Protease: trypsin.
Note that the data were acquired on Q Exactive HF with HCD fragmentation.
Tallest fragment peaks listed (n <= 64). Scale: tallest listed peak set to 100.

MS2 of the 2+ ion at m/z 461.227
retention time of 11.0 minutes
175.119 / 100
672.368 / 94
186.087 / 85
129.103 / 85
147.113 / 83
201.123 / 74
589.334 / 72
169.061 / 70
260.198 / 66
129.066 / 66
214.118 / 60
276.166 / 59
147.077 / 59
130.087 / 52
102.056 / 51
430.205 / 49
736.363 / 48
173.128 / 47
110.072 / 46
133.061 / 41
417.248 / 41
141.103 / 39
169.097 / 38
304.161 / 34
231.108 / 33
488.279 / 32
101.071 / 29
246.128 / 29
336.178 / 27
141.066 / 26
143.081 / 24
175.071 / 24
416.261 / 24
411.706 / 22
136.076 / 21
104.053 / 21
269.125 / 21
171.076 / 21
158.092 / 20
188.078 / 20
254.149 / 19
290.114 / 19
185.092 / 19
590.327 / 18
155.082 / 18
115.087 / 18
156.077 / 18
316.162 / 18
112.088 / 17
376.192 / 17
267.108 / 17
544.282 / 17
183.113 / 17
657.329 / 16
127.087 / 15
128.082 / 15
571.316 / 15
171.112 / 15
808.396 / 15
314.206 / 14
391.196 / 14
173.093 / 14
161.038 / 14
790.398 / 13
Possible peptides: {"GQM(ox)TALER": "firm, 99%"}
Mods: oxidation on M3
Backbone bonds with an ion: 6 of 7
Residues whose order the peaks leave open: G1-Q2
Fragment annotation:
175.119 / 100 y_1+
672.368 / 94 y_6-CH4SO+
186.087 / 85 b_2+
129.103 / 85 ?
147.113 / 83 ?
201.123 / 74 ?
589.334 / 72 y_5+
169.061 / 70 b_2-NH3+
260.198 / 66 ?
129.066 / 66 ?
214.118 / 60 ?
276.166 / 59 ?
147.077 / 59 ?
130.087 / 52 ?
102.056 / 51 immonium E
430.205 / 49 ?
736.363 / 48 y_6+
173.128 / 47 ?
110.072 / 46 ?
133.061 / 41 ?
417.248 / 41 y_3+
141.103 / 39 ?
169.097 / 38 ?
304.161 / 34 y_2+
231.108 / 33 ?
488.279 / 32 y_4+
101.071 / 29 immonium Q
246.128 / 29 ?
336.178 / 27 ?
141.066 / 26 ?
143.081 / 24 ?
175.071 / 24 ?
416.261 / 24 ?
411.706 / 22 ?
136.076 / 21 ?
104.053 / 21 immonium M
269.125 / 21 b_3-CH4SO+
171.076 / 21 ?
158.092 / 20 a_2+
188.078 / 20 ?
254.149 / 19 ?
290.114 / 19 ?
185.092 / 19 ?
590.327 / 18 ?
155.082 / 18 ?
115.087 / 18 ?
156.077 / 18 ?
316.162 / 18 ?
112.088 / 17 immonium R-NH3
376.192 / 17 ?
267.108 / 17 ?
544.282 / 17 ?
183.113 / 17 ?
657.329 / 16 ?
127.087 / 15 ?
128.082 / 15 ?
571.316 / 15 y_5-H2O+
171.112 / 15 ?
808.396 / 15 ?
314.206 / 14 ?
391.196 / 14 ?
173.093 / 14 ?
161.038 / 14 ?
790.398 / 13 ?